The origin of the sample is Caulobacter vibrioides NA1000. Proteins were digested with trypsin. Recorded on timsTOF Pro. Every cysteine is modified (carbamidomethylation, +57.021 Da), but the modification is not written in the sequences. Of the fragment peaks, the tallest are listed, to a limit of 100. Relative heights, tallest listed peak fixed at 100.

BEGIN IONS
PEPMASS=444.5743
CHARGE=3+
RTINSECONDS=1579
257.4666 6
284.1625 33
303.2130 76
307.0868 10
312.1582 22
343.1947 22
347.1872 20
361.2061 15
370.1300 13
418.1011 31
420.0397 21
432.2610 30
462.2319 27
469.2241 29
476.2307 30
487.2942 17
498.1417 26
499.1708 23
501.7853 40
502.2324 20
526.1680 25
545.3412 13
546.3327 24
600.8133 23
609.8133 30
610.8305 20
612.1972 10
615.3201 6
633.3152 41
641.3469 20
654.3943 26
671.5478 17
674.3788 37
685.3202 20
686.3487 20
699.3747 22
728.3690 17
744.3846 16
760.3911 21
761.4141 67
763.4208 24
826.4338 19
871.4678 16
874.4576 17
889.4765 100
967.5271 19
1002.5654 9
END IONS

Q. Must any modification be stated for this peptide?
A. No, none.

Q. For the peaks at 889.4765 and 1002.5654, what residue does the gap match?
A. The observed gap, 113.0889, agrees with the residue mass of leucine or isoleucine (L/I), 113.0841.

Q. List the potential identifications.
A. LDTLQSEIERK (high, 90%)

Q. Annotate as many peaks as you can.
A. y2 = 303.2130; y3 = 432.2610; y4 = 545.3412; y5 = 674.3788; y6 = 761.4141; y7 = 889.4765; y8 = 1002.5654; y8++ = 501.7853; y10++ = 609.8133; y6-NH3 = 744.3846; y7-H2O = 871.4678; y10-H2O++ = 600.8133; b3-H2O = 312.1582

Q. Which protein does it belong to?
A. Phosphate-specific transport system accessory protein PhoU homolog (phoU, B8GYG5), residues 56 to 66.

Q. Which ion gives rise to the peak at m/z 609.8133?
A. That peak, m/z 609.8133, is y10++: the last 10 residues (DTLQSEIERK), charge 2+.

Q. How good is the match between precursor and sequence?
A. The expected m/z is 444.5770, making the error -6.1 ppm.

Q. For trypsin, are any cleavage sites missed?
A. It contains 1, located after R10.